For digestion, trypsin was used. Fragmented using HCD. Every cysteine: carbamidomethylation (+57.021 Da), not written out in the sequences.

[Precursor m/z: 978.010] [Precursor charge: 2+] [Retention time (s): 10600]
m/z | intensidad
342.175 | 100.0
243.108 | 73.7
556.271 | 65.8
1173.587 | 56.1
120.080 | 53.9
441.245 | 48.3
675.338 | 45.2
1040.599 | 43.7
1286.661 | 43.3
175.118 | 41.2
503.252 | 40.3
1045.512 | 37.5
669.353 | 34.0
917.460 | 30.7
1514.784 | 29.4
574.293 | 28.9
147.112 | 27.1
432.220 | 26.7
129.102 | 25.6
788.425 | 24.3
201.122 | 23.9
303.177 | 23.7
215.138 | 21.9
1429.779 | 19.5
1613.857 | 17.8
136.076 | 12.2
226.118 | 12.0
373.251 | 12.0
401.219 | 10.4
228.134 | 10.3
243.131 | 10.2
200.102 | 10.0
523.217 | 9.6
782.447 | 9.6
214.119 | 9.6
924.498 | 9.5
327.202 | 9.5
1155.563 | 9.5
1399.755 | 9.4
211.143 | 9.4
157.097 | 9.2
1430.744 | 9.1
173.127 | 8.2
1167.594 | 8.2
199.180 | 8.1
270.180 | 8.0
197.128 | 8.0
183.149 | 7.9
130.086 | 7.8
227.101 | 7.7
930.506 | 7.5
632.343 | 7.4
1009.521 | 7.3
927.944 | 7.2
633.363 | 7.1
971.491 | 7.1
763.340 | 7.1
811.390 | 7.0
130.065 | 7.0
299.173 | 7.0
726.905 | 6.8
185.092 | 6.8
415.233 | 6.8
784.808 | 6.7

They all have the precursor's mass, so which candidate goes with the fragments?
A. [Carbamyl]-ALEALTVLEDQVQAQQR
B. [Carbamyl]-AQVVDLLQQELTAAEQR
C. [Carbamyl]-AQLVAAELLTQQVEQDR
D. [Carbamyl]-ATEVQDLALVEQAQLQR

Option B: [Carbamyl]-AQVVDLLQQELTAAEQR.

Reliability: almost certain
Matched peaks:
b3 342.18
b2 243.11
b5 556.27
y10 1173.59
b4 441.25
y6 675.34
y11 1286.66
y1 175.12
y4 503.25
y9 1045.51
b6 669.35
y8 917.46
y13 1514.78
y5 574.29
y3 432.22
y7 788.43
y2 303.18
int(LT) 215.14
y14 1613.86
int(QV) 228.13
int(EL) 243.13
b7 782.45
int(QVV) 327.20
y10-H2O 1155.56
y12 1399.76
b10 1167.59
int(LT-H2O) 197.13